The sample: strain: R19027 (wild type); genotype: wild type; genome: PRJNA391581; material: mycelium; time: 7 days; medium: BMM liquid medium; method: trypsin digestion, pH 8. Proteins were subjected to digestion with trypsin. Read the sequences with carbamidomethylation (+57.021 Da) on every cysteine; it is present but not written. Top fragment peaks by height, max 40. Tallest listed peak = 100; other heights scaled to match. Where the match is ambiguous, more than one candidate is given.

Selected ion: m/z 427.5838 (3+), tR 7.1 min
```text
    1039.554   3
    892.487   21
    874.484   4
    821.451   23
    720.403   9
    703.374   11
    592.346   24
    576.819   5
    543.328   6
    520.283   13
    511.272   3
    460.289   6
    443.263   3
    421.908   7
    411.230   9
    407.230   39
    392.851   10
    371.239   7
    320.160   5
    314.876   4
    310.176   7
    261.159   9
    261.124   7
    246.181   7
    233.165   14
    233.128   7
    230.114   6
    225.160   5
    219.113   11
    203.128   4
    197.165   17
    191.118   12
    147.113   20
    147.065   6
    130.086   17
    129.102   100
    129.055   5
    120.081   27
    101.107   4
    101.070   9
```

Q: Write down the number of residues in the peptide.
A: Number of residues: 11.

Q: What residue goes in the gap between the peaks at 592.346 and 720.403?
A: Difference 128.057, in line with glutamine (Q) (residue mass 128.059).

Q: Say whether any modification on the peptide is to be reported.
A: No.

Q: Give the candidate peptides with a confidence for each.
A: KIFATQGKPYK
Assignment confidence: firm
Other candidates: -

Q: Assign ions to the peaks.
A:
101.07  Q immonium
101.11  a1
120.08  F immonium
129.10  y1-H2O
130.09  y1-NH3
147.11  y1
191.12  internal FA-CO
219.11  internal FA
225.16  b2-NH3
230.11  internal TQ
233.13  internal PY-CO
233.17  internal IF-CO
261.12  internal PY
261.16  internal IF
310.18  y2
320.16  internal FAT
371.24  b3-H2O
407.23  y3
411.23  y7(2+)
421.91  parent-NH3(3+)
443.26  b4-NH3
460.29  b4
511.27  y9-H2O(2+)
520.28  y9(2+)
543.33  b5-H2O
576.82  y10(2+)
592.35  y5
703.37  y6-NH3
720.40  y6
821.45  y7
874.48  y8-H2O
892.49  y8
1039.55  y9

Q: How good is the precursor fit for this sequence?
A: Theoretical m/z 427.5836; mass error +0.6 ppm.

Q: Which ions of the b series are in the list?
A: b4.

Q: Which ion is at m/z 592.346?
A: The m/z 592.346 peak is y5, meaning the last 5 residues (GKPYK), charge 1+.